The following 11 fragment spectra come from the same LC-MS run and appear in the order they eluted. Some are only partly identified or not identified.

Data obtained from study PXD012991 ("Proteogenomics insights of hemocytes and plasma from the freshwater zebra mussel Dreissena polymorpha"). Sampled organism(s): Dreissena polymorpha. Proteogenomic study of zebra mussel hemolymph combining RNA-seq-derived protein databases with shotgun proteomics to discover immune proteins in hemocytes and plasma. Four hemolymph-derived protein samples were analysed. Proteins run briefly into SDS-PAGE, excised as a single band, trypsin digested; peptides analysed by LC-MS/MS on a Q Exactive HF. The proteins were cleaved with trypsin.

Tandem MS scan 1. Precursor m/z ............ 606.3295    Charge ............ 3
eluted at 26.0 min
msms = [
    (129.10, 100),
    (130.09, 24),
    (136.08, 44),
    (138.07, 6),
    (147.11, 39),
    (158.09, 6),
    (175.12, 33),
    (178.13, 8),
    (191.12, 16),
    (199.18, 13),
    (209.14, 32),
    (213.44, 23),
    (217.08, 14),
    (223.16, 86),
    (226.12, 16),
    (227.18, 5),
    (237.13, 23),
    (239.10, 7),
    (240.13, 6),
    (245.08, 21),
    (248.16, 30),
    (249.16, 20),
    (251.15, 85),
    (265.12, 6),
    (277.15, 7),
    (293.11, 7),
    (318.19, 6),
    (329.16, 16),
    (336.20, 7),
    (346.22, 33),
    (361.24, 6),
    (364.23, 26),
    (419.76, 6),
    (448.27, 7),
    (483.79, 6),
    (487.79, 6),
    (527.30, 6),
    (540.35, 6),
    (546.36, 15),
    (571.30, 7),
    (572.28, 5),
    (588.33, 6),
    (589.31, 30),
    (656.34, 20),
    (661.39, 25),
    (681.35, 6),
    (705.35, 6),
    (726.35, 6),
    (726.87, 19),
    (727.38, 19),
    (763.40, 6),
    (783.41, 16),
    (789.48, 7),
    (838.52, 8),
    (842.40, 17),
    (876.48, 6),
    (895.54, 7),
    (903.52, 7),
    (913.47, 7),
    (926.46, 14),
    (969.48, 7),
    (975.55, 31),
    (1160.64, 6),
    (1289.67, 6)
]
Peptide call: HLIYEADANKDGKLTK isolated at M+1, probability 99%
PTMs: none
Theoretical neutral mass: 1814.9527 Da
Bonds covered: 13 of 15
Ion assignments: 129.10 = y1-H2O | 223.16 = a2 | 251.15 = b2 | 136.08 = immonium Y | 147.11 = y1 | 346.22 = b3-H2O | 248.16 = y2 | 364.23 = b3 | 661.39 = y6 | 130.09 = y1-NH3 | 249.16 = IY-CO internal | 656.34 = b5 | 727.38 = b6 | 726.87 = y13²⁺ | 842.40 = b7 | 783.41 = y14²⁺ | 546.36 = y5 | 199.18 = LI-CO internal | 903.52 = y8 | 277.15 = IY internal | 789.48 = y7 | 293.11 = YE internal | 527.30 = b4 | 265.12 = YE-CO internal | 487.79 = y9²⁺ | 361.24 = y3 | 1160.64 = y11 | 1289.67 = y12 | 227.18 = LI internal

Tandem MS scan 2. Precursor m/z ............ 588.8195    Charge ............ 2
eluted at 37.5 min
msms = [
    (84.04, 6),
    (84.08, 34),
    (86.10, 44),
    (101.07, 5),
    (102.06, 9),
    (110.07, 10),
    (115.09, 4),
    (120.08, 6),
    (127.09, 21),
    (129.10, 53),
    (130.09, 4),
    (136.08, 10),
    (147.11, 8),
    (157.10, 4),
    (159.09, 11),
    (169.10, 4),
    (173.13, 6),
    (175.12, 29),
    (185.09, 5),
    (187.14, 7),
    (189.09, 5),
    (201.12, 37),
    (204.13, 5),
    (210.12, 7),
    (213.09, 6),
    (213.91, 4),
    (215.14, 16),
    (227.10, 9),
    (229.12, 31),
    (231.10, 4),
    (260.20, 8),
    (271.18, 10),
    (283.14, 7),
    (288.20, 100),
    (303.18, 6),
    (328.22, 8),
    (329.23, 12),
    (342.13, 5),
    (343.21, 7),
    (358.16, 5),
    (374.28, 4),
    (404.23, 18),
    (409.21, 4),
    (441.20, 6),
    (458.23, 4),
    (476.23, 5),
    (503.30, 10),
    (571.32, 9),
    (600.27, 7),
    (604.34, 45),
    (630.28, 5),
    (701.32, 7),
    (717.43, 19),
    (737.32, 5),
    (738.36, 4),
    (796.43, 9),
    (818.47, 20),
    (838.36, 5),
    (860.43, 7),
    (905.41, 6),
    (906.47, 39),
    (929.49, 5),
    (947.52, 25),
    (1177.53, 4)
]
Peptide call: VEETITVTAGR isolated at M+1, probability 99%
PTMs: none
Theoretical neutral mass: 1174.6194 Da
Bonds covered: 8 of 10
Ion assignments: 604.34 = y6 | 86.10 = immonium L/I | 201.12 = a2 | 229.12 = b2 | 175.12 = y1 | 947.52 = y9 | 818.47 = y8 | 717.43 = y7 | 404.23 = y4 | 503.30 = y5 | 102.06 = immonium E | 303.18 = y3 | 84.04 = immonium E-H2O | 441.20 = b4-H2O | 358.16 = b3

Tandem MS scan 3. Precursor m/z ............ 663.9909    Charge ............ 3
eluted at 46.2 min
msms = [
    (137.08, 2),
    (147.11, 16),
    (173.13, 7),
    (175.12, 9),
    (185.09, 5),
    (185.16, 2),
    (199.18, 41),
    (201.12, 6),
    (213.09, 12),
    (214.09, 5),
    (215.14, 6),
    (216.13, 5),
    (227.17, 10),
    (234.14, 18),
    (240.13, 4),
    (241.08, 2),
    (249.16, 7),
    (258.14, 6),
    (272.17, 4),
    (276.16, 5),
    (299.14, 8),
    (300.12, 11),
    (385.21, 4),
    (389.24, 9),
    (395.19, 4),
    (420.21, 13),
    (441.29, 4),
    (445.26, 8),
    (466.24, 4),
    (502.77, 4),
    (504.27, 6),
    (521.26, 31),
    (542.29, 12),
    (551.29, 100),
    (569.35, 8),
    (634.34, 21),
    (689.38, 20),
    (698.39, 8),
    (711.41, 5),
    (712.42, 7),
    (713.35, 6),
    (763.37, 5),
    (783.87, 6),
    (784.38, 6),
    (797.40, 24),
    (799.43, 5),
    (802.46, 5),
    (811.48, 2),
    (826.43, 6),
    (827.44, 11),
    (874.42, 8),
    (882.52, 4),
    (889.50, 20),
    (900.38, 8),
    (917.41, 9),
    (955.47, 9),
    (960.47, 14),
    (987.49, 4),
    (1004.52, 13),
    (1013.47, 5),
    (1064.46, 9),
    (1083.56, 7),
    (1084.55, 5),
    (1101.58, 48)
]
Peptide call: RK(carb)LQEEVDDANMELEK, probability 35%
Ion assignments: 147.11 = y1 | 827.44 = b6 | 389.24 = y3 | 1064.46 = y9 | 698.39 = b5 | 569.35 = b4 | 258.14 = y2-H2O | 276.16 = y2 | 763.37 = y6 | 441.29 = b3

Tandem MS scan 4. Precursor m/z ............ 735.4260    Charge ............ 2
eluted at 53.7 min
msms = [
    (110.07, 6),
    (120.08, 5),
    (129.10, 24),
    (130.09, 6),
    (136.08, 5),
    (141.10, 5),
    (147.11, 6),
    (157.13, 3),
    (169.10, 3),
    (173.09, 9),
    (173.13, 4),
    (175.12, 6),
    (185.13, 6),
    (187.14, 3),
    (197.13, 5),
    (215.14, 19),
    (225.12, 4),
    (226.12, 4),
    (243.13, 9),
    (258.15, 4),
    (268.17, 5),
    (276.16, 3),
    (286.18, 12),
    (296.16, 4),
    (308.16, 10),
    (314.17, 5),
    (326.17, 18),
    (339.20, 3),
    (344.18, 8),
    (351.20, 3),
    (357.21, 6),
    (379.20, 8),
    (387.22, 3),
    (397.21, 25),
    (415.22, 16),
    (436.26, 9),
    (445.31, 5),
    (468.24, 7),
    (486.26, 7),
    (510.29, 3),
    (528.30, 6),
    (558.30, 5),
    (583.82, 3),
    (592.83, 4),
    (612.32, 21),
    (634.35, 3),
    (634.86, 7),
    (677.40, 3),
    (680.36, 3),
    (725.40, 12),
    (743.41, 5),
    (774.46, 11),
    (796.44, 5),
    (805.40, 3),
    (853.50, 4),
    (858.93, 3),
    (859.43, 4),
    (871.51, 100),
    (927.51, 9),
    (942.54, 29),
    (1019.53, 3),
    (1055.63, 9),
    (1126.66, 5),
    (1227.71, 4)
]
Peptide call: EITALAPPTMK(cam)IK, probability 70%
Ion assignments: 871.51 = y7 | 942.54 = y8 | 397.21 = b4-H2O | 129.10 = y1-H2O | 612.32 = PPTMK(cam) internal | 215.14 = a2 | 326.17 = b3-H2O | 415.22 = b4 | 725.40 = PPTMK(cam)I internal | 286.18 = ITA internal | 774.46 = y6 | 243.13 = b2 | 436.26 = y7²⁺ | 1055.63 = y9 | 173.09 = TA internal | 344.18 = b3 | 147.11 = y1 | 528.30 = b5 | 185.13 = AL internal | 130.09 = y1-NH3 | 357.21 = TALA internal | 445.31 = y3 | 268.17 = ITA-H2O internal | 141.10 = AP-CO internal | 1126.66 = y10 | 853.50 = y7-H2O | 225.12 = b2-H2O | 296.16 = PPT internal | 1227.71 = y11 | 157.13 = AL-CO internal | 510.29 = b5-H2O | 169.10 = AP internal | 387.22 = a4 | 677.40 = y5

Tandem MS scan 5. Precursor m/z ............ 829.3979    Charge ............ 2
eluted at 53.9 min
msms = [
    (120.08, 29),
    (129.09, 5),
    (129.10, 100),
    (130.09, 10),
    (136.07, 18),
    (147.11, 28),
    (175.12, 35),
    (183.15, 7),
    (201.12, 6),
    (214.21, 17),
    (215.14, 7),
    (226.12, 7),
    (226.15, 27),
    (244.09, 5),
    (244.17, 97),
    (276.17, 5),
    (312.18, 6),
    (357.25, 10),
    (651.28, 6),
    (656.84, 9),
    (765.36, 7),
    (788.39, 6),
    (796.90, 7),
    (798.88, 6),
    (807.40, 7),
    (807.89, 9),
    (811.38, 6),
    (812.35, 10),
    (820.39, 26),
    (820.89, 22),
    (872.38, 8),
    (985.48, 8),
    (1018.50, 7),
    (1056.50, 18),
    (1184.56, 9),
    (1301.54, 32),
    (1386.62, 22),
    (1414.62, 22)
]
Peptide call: ETDKQALGC(cam)FELPK with a sodium ion in place of a proton (+21.982 Da); the site is not settled, probability 90%
Ion assignments: 129.10 = y1-H2O | 244.17 = y2 | 1301.54 = b11 | 120.08 = immonium F | 147.11 = y1 | 226.15 = y2-H2O | 820.39 = precursor-H2O²⁺ | 1414.62 = b12 | 820.89 = precursor-NH3²⁺ | 1056.50 = y9 | 130.09 = y1-NH3 | 357.25 = y3 | 656.84 = y11²⁺ | 1184.56 = y10 | 872.38 = y7 | 985.48 = y8 | 651.28 = b11²⁺

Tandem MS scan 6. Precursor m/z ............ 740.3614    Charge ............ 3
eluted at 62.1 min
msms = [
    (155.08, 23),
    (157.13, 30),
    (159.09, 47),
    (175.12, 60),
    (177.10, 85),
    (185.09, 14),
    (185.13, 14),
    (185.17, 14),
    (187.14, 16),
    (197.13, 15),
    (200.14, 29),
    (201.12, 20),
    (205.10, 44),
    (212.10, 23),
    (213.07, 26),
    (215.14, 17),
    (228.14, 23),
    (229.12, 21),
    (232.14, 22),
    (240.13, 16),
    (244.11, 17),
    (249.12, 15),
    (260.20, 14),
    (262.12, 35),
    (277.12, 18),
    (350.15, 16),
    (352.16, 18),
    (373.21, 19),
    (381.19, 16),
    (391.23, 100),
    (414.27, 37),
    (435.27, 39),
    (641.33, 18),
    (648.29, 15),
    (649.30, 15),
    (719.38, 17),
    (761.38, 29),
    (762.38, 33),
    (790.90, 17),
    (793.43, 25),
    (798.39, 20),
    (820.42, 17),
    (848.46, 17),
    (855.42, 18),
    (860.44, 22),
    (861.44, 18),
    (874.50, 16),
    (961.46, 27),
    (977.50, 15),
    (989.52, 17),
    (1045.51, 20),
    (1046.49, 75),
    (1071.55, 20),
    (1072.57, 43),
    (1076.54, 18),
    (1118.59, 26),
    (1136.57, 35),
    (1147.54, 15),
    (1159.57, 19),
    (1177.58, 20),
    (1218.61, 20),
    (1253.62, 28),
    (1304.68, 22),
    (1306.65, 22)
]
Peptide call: GFGFVEFESVEDAEKAKAEK isolated at M+2, probability 80%
Ion assignments: 177.10 = a2 | 205.10 = b2 | 262.12 = b3 | 1118.59 = y10 | 1304.68 = y12 | 855.42 = y15²⁺ | 989.52 = y9 | 790.90 = y14²⁺ | 244.11 = b3-H2O | 874.50 = y8

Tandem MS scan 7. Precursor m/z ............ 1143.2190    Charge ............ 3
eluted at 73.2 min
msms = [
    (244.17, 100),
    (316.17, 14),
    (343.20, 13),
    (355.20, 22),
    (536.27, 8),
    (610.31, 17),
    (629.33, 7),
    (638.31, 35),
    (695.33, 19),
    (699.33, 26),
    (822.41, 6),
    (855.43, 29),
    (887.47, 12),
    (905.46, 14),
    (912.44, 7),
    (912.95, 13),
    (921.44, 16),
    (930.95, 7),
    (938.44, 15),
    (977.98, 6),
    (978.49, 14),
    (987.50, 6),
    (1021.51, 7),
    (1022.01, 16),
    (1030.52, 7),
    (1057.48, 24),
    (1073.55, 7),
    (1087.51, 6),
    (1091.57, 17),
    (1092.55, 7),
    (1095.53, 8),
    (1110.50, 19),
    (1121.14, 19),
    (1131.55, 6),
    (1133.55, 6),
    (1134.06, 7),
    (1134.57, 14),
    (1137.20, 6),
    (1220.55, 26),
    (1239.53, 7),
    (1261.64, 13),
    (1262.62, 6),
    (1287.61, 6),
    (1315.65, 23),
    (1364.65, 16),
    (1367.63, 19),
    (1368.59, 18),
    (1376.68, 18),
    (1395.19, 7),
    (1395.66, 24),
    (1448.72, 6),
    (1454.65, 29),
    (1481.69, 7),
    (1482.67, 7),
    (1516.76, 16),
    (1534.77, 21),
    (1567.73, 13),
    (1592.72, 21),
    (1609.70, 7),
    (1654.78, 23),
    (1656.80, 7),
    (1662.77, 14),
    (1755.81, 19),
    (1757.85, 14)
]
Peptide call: MAIANHGPISVGIDASHTSLSFYSDGVYYEPK isolated at M+1, probability 99%
PTMs: none
Theoretical neutral mass: 3425.6238 Da
Bonds covered: 18 of 31
Ion assignments: 244.17 = y2 | 638.31 = b6 | 855.43 = y7 | 1454.65 = y12 | 1220.55 = y10 | 699.33 = y5 | 1057.48 = y9 | 1654.78 = y14 | 355.20 = y3-H2O | 1534.77 = b16 | 1755.81 = y15 | 695.33 = b7 | 1367.63 = y11 | 1376.68 = b14 | 1091.57 = b11 | 610.31 = a6 | 1022.01 = b21-NH3²⁺ | 921.44 = b19-H2O²⁺ | 1364.65 = b27²⁺ | 1516.76 = b16-H2O | 978.49 = b20-NH3²⁺ | 316.17 = b3 | 905.46 = b9 | 1567.73 = y13 | 1095.53 = b22-NH3²⁺ | 536.27 = y4 | 1021.51 = b21-H2O²⁺ | 1030.52 = b21²⁺ | 1073.55 = b11-H2O | 1395.19 = y26²⁺ | 1137.20 = precursor-NH3³⁺ | 977.98 = b20-H2O²⁺ | 1131.55 = b12-NH3

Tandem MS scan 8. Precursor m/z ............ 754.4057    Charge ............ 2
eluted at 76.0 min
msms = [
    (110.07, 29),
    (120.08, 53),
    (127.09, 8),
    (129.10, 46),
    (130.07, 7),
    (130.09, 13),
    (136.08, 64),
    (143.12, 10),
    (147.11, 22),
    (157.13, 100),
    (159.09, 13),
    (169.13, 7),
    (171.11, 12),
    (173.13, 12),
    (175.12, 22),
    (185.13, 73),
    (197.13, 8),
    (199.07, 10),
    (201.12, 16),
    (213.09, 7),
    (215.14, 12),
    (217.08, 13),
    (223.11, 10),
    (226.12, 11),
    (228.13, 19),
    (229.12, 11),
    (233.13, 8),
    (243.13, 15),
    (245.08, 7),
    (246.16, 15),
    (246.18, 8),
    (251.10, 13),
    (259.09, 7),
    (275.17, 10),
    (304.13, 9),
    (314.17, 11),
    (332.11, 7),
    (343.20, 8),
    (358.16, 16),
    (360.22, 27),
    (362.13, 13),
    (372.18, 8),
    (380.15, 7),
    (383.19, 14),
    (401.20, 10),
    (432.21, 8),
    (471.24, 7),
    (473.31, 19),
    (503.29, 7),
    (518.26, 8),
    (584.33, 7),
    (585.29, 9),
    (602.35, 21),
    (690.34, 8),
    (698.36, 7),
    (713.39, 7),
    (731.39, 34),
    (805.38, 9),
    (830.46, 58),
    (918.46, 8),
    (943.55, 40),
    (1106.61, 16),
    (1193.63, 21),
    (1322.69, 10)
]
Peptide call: ALESYIVEELNVK isolated at M+1, probability 99%
PTMs: none
Theoretical neutral mass: 1505.7977 Da
Bonds covered: 11 of 12
Ion assignments: 157.13 = a2 | 185.13 = b2 | 136.08 = immonium Y | 830.46 = y7 | 129.10 = y1-H2O | 943.55 = y8 | 731.39 = y6 | 360.22 = y3 | 147.11 = y1 | 602.35 = y5 | 1193.63 = y10 | 473.31 = y4 | 228.13 = LN internal | 358.16 = VEE internal | 1106.61 = y9 | 201.12 = VE-CO internal | 243.13 = LE internal | 383.19 = b4-H2O | 251.10 = SY internal | 217.08 = ES internal | 130.09 = y1-NH3 | 362.13 = ESY-H2O internal | 215.14 = LE-CO internal | 229.12 = VE internal | 314.17 = b3 | 223.11 = SY-CO internal | 401.20 = b4 | 1322.69 = y11 | 199.07 = ES-H2O internal | 246.18 = y2 | 372.18 = EEL internal | 343.20 = y3-NH3 | 380.15 = ESY internal | 259.09 = EE internal | 713.39 = y6-H2O

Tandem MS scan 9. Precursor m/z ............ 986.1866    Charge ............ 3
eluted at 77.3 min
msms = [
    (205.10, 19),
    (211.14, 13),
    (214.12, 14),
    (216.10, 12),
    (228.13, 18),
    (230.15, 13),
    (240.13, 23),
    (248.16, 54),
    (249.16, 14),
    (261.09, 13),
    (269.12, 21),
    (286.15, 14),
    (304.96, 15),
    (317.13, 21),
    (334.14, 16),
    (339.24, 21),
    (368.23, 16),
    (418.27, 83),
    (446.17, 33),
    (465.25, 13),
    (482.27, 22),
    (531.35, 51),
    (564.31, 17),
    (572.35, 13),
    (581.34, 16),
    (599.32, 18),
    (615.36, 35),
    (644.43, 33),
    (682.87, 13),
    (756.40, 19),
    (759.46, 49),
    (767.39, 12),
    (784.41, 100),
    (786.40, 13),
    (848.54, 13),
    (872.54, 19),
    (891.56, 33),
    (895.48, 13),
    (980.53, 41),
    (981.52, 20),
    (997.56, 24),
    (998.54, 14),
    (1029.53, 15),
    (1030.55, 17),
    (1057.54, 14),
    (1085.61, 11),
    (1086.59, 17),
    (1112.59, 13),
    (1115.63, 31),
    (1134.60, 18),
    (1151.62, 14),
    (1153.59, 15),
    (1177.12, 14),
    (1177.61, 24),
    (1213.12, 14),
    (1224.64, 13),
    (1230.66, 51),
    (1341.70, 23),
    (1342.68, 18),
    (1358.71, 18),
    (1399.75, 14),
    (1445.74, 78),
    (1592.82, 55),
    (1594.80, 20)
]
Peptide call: not identified

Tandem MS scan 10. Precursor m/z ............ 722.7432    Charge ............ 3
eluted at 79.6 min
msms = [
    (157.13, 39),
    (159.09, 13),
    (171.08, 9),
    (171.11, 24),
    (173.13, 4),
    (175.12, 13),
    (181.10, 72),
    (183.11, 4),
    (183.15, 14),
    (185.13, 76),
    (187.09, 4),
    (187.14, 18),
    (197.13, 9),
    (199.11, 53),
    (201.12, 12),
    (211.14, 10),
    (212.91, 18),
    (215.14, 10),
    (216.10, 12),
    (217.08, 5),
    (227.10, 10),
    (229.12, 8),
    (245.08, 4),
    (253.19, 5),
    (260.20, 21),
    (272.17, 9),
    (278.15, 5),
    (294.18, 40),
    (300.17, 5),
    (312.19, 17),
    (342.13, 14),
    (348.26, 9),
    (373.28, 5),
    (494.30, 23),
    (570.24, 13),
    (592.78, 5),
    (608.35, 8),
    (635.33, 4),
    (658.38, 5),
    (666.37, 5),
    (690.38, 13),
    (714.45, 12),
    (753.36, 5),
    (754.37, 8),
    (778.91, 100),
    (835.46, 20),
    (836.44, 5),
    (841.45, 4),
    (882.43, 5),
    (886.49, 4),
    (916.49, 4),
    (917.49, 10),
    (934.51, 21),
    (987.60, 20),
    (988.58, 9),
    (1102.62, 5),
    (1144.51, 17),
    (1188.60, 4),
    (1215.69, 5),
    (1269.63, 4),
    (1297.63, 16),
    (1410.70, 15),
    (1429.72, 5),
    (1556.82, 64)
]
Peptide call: LALPTIPEDIDLRDETLLK isolated at M+1, probability 99%
PTMs: none
Theoretical neutral mass: 2164.1991 Da
Bonds covered: 9 of 18
Ion assignments: 778.91 = y13²⁺ | 185.13 = b2 | 181.10 = PT-H2O internal | 1556.82 = y13 | 199.11 = PT internal | 294.18 = LPT-H2O internal | 157.13 = a2 | 171.11 = PT-CO internal | 494.30 = y8²⁺ | 260.20 = y2 | 934.51 = y16²⁺ | 835.46 = y14²⁺ | 187.14 = y3²⁺ | 312.19 = LPT internal | 342.13 = PED internal | 183.15 = LP-CO internal | 570.24 = PEDID internal | 201.12 = DI-CO internal | 211.14 = LP internal | 227.10 = PE internal | 215.14 = TI internal | 197.13 = TI-H2O internal | 229.12 = DI internal | 608.35 = y10²⁺ | 1102.62 = y9 | 1215.69 = y10 | 217.08 = ED-CO internal | 373.28 = y3 | 245.08 = ED internal

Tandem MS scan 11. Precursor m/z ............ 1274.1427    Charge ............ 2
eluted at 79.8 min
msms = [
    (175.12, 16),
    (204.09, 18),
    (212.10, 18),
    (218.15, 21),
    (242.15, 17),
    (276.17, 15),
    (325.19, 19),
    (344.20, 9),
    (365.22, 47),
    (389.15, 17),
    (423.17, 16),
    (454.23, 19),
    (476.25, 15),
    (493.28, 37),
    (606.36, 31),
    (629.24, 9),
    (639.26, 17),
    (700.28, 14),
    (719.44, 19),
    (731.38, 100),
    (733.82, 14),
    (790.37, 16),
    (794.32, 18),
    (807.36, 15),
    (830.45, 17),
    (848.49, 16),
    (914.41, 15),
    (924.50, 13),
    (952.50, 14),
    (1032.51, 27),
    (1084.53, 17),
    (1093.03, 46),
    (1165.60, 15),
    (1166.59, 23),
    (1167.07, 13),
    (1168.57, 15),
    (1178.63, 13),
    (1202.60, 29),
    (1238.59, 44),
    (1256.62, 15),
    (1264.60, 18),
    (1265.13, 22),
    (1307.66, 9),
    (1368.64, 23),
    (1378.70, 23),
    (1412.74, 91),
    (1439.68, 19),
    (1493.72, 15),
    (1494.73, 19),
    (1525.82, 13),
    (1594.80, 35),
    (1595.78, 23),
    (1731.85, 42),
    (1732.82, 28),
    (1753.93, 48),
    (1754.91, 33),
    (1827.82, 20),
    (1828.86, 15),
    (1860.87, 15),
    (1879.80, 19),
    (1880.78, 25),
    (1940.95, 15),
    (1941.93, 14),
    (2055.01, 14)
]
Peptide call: LTFPNLEHTDAEAC(cam)VELLQFAK isolated at M+1, probability 99%
PTMs: carbamidomethylation on C14
Theoretical neutral mass: 2545.2523 Da
Bonds covered: 15 of 21
Ion assignments: 365.22 = y3 | 1093.03 = y19²⁺ | 1731.85 = y15 | 493.28 = y4 | 1594.80 = y14 | 606.36 = y5 | 1378.70 = y12 | 1368.64 = b12 | 1265.13 = precursor-NH3²⁺ | 218.15 = y2 | 1827.82 = b16 | 1439.68 = b13 | 454.23 = PNLE internal | 325.19 = PNL internal | 719.44 = y6 | 1494.73 = y13 iso1 | 389.15 = C(cam)VE internal | 1084.53 = y19-NH3²⁺ | 848.49 = y7 | 1860.87 = y16 | 1168.57 = b10 | 476.25 = y4-NH3 | 1493.72 = y13 | 914.41 = b16²⁺ | 952.50 = b8 | 1178.63 = y10 | 924.50 = a8 | 344.20 = b3-H2O | 1307.66 = y11